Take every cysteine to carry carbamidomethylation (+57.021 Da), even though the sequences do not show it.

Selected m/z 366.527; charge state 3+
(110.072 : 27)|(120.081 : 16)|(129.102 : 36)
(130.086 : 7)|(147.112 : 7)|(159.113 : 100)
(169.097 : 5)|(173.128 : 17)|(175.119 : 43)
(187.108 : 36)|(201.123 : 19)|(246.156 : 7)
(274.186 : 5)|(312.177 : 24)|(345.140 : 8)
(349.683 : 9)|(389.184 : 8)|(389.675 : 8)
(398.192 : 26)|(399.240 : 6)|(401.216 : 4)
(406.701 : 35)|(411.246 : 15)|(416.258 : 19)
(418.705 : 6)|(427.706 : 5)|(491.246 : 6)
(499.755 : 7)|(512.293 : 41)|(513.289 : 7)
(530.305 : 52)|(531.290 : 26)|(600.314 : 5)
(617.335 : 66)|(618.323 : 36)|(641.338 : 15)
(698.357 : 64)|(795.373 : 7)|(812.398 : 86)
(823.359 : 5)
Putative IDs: {"VSVNGETVHR": "99%"}
Elemental formula: C45H76N16O16; Explained intensity: 63%; Bonds covered: 9 of 9; Neutral mass: 1096.559 Da
Peaks accounted for:
- y1, 175.12
- y2, 312.18
- y3, 411.25
- y4, 512.29
- y5, 641.34
- y6, 698.36
- y6^2, 349.68
- y7, 812.40
- y7^2, 406.70
- y9^2, 499.76
- b2, 187.11
- y7-NH3, 795.37
- y7-NH3^2, 398.19
- y9-NH3^2, 491.25
- b2-H2O, 169.10
- a2, 159.11
- int(TV-CO), 173.13
- int(TV), 201.12
- imm(H), 110.07

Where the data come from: The sample was taken from Homo sapiens. Enzymatic digestion was performed using trypsin. Fragmentation used: HCD.